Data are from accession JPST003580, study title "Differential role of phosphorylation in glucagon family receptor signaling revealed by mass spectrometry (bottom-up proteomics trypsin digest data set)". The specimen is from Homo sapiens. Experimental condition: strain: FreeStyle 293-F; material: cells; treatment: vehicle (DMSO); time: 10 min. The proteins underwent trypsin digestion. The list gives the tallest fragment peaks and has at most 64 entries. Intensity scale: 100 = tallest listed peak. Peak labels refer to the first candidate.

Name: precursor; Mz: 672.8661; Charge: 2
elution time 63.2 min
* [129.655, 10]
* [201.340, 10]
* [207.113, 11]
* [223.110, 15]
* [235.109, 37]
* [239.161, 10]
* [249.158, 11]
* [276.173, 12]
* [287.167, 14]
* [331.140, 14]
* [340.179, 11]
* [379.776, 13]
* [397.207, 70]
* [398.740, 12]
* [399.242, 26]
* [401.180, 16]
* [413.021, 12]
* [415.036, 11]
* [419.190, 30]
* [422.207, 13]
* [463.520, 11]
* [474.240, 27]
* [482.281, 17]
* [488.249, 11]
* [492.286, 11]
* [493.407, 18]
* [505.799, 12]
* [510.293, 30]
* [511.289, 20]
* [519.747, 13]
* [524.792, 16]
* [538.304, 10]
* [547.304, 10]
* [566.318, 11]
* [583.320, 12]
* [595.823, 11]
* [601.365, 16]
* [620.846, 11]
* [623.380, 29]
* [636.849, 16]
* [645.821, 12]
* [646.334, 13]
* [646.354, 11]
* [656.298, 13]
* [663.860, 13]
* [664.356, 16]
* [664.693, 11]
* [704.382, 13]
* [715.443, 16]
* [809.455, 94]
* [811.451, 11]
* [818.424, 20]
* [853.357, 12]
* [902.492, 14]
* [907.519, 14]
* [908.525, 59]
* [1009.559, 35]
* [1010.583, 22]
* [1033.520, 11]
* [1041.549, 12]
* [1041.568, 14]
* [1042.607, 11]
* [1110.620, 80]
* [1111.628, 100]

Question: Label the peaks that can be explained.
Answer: 397.207 -> y3 | 510.293 -> y4 | 623.380 -> y5 | 809.455 -> y6 | 908.525 -> y7 | 1009.559 -> y8 | 1110.620 -> y9 | 235.109 -> b2 | 492.286 -> y4-18 | 547.304 -> y9-17^2+ | 419.190 -> b4-18 | 207.113 -> a2 | 663.860 -> precursor-18^2+ | 664.356 -> precursor-17^2+ | 399.242 -> VWL internal | 488.249 -> TTVW internal | 1111.628 -> y9 isotope

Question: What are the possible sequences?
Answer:
* SFTTVWLIYSK	high, 99%

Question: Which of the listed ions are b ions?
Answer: b2.